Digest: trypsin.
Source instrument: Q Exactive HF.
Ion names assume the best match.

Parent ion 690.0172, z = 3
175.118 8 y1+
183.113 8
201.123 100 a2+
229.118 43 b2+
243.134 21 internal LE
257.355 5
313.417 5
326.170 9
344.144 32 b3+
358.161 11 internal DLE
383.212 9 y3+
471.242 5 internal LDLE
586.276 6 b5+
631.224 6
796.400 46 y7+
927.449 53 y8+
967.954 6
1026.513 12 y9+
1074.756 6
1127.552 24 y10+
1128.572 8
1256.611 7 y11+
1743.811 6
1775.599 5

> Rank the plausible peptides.
DLDLEILETVMGQLDAHR
P(correct): 0.99

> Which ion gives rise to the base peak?
The annotation at m/z 201.123 is a2+, which stands for the first 2 residues (DL), charge 1+, minus CO.

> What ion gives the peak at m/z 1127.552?
Ion y10+ is the peak at m/z 1127.552: the last 10 residues (TVMGQLDAHR), charge 1+.

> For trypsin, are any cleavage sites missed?
No missed cleavages.

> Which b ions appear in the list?
b2, b3 and b5.